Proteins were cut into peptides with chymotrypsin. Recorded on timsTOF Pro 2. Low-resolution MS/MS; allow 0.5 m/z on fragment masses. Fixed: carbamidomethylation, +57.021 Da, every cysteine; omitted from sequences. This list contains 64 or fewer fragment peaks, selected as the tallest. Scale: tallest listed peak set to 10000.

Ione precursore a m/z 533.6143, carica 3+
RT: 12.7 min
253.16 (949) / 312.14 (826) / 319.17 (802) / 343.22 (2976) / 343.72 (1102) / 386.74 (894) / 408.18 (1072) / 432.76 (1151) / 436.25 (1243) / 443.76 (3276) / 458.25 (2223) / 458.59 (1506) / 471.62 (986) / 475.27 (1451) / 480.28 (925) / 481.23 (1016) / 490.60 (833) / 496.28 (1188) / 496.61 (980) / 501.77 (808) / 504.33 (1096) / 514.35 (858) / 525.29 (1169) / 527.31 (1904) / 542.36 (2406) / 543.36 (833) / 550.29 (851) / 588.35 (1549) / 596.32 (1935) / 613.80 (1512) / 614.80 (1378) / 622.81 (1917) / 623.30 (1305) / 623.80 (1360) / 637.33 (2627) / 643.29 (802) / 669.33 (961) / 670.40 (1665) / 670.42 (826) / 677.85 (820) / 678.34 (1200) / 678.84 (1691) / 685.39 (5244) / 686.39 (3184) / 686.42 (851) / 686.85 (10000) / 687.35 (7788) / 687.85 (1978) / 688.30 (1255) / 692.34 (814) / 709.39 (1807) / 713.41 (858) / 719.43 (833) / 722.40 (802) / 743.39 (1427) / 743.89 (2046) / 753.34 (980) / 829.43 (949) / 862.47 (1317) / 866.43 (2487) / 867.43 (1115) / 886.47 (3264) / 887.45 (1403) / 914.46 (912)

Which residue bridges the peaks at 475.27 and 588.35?
Gap: 113.08 | Match: leucine or isoleucine (L/I) | Residue mass: 113.08

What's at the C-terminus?
Tyrosine, written Y.

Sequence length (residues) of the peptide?
A total of 14 residues.

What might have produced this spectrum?
  LIKQDDGGSPIRHY - almost certain, 99%

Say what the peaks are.
686.85 y12++, 685.39 y5, 443.76 y8++, 886.47 y8, 622.81 y11++, 709.39 b13++, 588.35 y4, 475.27 y3, 743.39 y13++, 887.45 y8 isotope, 829.43 y7, 914.46 b9, 713.41 b6, 319.17 y2

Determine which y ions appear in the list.
y2, y3, y4, y5, y7, y8, y11, y12 and y13.

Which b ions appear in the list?
b6, b9 and b13.

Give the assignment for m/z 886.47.
The identity of the m/z 886.47 peak is y8: the last 8 residues (GGSPIRHY), charge 1+.